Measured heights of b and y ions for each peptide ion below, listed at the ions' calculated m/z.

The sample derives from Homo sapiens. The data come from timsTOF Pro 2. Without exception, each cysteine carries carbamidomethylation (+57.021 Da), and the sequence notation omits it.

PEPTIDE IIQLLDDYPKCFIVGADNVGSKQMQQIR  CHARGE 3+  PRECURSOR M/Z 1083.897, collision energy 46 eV
288.203 : 565 "y2"
468.318 : 413 "b4"
644.843 : 999 "y11++"
675.361 : 543 "y5"
1090.059 : 261 "y19++"
1138.586 : 250 "y20++"
1403.706 : 467 "y12"
1506.766 : 337 "b12"

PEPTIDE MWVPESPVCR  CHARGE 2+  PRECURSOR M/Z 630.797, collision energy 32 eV
318.127 : 400 "b2"
417.195 : 342 "b3"
618.303 : 757 "y5"
747.345 : 799 "y6"
827.376 : 171 "b7"
844.398 : 999 "y7"

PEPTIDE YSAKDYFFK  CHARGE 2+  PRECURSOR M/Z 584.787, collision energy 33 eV
251.103 : 308 "b2"
294.181 : 999 "y2"
322.140 : 444 "b3"
441.250 : 148 "y3"
450.235 : 148 "b4"
565.262 : 345 "b5"
604.313 : 321 "y4"
719.340 : 740 "y5"
728.325 : 814 "b6"
847.435 : 542 "y6"
875.393 : 308 "b7"
918.472 : 284 "y7"
1005.504 : 567 "y8"